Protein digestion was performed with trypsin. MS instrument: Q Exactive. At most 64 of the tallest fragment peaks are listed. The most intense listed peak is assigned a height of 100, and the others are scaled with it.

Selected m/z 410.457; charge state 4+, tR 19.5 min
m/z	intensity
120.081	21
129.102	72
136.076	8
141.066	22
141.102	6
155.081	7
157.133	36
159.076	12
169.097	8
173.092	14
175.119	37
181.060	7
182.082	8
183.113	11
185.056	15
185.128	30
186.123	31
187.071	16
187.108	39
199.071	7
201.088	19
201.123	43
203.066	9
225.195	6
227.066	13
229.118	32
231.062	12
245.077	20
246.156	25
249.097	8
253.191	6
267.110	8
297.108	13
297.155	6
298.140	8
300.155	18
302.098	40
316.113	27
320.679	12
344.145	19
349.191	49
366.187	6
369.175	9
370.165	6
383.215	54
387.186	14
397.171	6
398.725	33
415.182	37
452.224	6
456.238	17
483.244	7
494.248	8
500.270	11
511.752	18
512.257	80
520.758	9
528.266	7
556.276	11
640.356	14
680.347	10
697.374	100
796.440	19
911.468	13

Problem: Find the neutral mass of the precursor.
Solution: 1637.799 Da, calculated as (m/z − 1.00728) × 4.

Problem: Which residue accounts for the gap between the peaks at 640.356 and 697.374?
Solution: Taking the difference yields 57.018, in agreement with glycine (G), residue mass 57.021.

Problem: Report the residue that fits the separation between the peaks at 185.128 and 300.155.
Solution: Gap 115.027: aspartate (D), residue mass 115.027.

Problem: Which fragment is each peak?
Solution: 175.119: y1 +R, 246.156: y2 +A, 383.215: y3 +H, 512.257: y4 +E, 640.356: y5 +K, 320.679: y5^2+, 697.374: y6 +G, 349.191: y6^2+, 796.440: y7 +V, 398.725: y7^2+, 911.468: y8 +D, 456.238: y8^2+, 520.758: y9^2+ +E, 556.276: y10^2+ +A, 185.128: b2 +LA, 300.155: b3 +D, 415.182: b4 +D, 528.266: b5 +L, 366.187: y3-17, 494.248: y4-18, 680.347: y6-17, 511.752: y9-18^2+, 397.171: b4-18, 157.133: a2, 387.186: a4, 500.270: a5, 159.076: AD-28 internal, 173.092: AE-28 internal, 186.123: GK internal, 187.071: AD internal, 201.088: AE internal, 201.123: DL-28 internal, 203.066: DD-28 internal, 227.066: ED-18 internal, 229.118: DL internal, 231.062: DD internal, 245.077: ED internal, 249.097: EH-18 internal, 267.110: EH internal, 302.098: ADD internal, 316.113: AED internal, 344.145: DDL internal, 452.224: GKEH internal

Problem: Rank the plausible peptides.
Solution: LADDLAEDVGKEHAR
Match probability: 99%

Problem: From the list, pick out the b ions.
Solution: b2, b3, b4 and b5.

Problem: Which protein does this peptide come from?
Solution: ARM repeat-containing protein (AA0117_g11691, A0A177DAA5, Alternaria alternata), residues 412 to 426.

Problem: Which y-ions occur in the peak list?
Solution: y1, y2, y3, y4, y5, y6, y7, y8, y9 and y10.

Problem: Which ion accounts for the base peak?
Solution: Identity of m/z 697.374: y6 - the last 6 residues (GKEHAR), charge 1+.